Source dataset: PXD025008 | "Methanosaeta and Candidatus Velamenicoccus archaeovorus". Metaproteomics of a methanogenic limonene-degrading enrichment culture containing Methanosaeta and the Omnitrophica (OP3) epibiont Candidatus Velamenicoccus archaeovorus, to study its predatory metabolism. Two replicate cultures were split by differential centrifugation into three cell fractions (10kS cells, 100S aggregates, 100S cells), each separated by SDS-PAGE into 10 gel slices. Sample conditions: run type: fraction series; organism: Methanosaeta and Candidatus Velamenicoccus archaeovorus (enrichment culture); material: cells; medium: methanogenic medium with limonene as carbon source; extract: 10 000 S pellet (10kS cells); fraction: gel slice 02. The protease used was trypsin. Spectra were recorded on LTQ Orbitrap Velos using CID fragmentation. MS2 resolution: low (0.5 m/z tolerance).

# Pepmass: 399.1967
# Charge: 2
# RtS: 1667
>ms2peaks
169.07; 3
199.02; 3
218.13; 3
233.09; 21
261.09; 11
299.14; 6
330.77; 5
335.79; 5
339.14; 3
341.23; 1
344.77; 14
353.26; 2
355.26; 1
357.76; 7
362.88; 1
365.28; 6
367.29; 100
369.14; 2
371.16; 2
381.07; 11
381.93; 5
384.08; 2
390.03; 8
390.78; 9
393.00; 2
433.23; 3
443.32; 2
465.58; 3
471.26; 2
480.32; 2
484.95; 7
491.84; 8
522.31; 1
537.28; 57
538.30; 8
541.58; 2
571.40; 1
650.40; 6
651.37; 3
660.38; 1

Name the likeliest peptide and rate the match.
M[+15.9949]LGDFAK
Certainty: 0.99
Next best: nothing close

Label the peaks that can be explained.
218.13 y(2), 365.28 y(3), 537.28 y(5), 650.40 y(6), 261.09 b(2), 433.23 b(4), 233.09 a(2), 538.30 y(5) M+1

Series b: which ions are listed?
b2 and b4.

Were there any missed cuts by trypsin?
No missed sites.

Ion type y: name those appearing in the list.
y2, y3, y5 and y6.